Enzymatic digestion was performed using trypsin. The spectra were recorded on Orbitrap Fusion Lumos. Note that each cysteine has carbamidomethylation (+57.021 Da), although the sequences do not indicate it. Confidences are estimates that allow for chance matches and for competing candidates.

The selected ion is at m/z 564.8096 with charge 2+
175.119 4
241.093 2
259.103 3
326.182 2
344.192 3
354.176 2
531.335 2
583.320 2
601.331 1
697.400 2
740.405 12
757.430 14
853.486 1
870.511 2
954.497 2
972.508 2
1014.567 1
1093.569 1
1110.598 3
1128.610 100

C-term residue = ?
Arginine, written R.

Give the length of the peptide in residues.
11 residues long.

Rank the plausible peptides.
GGGSLPESLRR
Confidence: almost certain
Close rivals: none close

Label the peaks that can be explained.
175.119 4 y1
241.093 2 b4-18
259.103 3 b4
326.182 2 unassigned
344.192 3 unassigned
354.176 2 b5-18
531.335 2 y4
583.320 2 internal PESLR
601.331 1 unassigned
697.400 2 unassigned
740.405 12 y6-17
757.430 14 y6
853.486 1 y7-17
870.511 2 y7
954.497 2 b10
972.508 2 unassigned
1014.567 1 y9
1093.569 1 unassigned
1110.598 3 unassigned
1128.610 100 prec